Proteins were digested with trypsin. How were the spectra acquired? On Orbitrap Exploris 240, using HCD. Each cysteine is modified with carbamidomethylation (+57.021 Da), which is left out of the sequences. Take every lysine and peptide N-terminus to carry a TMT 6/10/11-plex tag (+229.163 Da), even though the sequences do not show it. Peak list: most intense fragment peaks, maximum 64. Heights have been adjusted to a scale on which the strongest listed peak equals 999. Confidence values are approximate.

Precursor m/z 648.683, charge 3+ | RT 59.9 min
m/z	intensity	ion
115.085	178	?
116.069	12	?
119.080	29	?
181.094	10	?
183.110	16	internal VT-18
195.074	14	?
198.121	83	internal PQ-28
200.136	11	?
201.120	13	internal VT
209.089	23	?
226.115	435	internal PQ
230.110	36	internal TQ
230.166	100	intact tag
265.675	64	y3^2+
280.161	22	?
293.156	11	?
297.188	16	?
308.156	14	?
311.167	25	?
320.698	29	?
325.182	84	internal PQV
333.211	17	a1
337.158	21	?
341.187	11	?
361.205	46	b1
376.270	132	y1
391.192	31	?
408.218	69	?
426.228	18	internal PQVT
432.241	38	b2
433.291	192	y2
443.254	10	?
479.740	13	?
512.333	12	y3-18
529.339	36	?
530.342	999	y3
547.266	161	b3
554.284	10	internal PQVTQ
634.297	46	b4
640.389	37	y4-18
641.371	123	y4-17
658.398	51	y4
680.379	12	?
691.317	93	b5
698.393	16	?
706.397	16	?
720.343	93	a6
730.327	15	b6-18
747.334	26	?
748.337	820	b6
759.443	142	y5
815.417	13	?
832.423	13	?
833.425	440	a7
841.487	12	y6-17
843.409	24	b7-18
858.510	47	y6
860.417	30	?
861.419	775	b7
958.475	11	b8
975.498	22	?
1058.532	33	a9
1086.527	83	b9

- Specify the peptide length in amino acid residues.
  15 residues.

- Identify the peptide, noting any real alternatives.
  MADSGGLPQVTQPGK (confident, 99%)

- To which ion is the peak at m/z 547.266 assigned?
  The ion at m/z 547.266 is b3, corresponding to the first 3 residues (MAD), charge 1+.

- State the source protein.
  Protein NDRG4 (Ndrg4, Q8BTG7), residues 260 to 274.

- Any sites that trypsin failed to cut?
  None present.

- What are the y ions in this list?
  y1, y2, y3, y4, y5 and y6.